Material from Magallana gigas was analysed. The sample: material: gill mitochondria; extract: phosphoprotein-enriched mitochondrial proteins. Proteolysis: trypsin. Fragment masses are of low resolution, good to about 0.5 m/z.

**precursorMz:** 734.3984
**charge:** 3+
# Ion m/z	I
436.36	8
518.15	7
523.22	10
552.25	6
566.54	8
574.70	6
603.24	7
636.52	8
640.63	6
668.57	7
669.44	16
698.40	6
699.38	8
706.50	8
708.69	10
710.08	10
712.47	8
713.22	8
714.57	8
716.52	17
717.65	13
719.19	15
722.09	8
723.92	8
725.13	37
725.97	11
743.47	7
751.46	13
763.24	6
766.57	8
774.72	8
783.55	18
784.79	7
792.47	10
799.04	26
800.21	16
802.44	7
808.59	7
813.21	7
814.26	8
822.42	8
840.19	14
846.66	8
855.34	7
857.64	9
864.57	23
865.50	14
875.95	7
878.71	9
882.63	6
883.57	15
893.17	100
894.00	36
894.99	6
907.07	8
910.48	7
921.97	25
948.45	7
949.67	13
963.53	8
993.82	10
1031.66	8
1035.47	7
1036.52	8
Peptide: IENLEALVNLEVLDLSFNR (confidence 99%)
PTMs: none | Molecular formula: C98H161N25O32 | Matched intensity: 21%
Peak annotations:
436.36	y3+
523.22	y4+
636.52	y5+
669.44	b12++
710.08	y12++
751.46	y6+
783.55	b7+ or b14++
840.19	b15++
864.57	y7+
865.50	y7+ M+1
882.63	b8+
883.57	b16++
963.53	y8+